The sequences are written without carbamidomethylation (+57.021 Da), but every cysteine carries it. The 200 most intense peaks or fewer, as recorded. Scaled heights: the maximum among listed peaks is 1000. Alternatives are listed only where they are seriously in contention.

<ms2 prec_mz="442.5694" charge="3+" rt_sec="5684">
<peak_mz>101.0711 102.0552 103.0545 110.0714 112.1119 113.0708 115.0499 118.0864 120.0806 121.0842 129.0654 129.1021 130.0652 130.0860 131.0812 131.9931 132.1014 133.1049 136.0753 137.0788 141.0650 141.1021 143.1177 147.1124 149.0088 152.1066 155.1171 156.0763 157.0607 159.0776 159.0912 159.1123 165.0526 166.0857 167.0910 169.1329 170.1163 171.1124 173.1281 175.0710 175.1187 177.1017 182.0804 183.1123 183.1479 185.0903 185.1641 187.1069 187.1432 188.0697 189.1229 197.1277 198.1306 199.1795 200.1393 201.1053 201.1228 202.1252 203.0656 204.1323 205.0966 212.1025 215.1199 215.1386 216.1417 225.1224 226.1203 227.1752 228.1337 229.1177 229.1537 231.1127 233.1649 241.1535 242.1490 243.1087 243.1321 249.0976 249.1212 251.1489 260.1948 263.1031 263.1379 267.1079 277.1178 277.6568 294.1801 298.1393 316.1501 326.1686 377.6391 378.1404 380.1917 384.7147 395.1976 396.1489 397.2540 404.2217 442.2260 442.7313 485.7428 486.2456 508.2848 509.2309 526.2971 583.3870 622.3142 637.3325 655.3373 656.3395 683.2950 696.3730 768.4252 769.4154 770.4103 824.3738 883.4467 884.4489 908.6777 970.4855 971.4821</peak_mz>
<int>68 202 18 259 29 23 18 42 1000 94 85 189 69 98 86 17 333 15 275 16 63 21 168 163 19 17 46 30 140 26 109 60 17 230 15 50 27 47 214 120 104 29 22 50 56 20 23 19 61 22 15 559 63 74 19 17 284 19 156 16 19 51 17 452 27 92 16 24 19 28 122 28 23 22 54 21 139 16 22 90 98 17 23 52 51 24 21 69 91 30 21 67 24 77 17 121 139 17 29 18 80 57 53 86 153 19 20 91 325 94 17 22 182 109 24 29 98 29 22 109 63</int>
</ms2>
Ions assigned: 147.1124 is y1; 260.1948 is y2; 397.2540 is y3; 526.2971 is y4; 655.3373 is y5; 768.4252 is y6; 384.7147 is y6++; 883.4467 is y7; 970.4855 is y8; 485.7428 is y8++; 243.1321 is b2; 129.1021 is y1-H2O; 130.0860 is y1-NH3; 508.2848 is y4-H2O; 637.3325 is y5-H2O; 225.1224 is b2-H2O; 102.0552 is a1; 215.1386 is a2; 298.1393 is internal LSD-H2O; 316.1501 is internal LSD; 378.1404 is internal EEH-H2O; 380.1917 is internal EHL; 396.1489 is internal EEH; 509.2309 is internal IEEH; 110.0714 is immonium H; 216.1417 is a2 M+1; 486.2456 is y8++ M+1; 656.3395 is y5 M+1; 884.4489 is y7 M+1; 971.4821 is y8 M+1
Possible sequences:
* ELLSDIEEHLK - 99%
Modified residues: none | Elemental formula: C58H96N14O21 | Precursor mass error: -0.8 ppm | Explained intensity: 37% | Bond coverage: 9 of 10 | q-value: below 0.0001 | Protein: ATP-dependent RNA helicase (ddx1, F1R2L8) | Location: 657-667 | Protein's organism: Danio rerio | Stretches of unproven order: E1-L2

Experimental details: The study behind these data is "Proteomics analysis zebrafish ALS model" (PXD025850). Taxon: Danio rerio. Sample details: material: whole larvae; time: 6 days post fertilization. Digestion: trypsin. These spectra were measured on Q Exactive.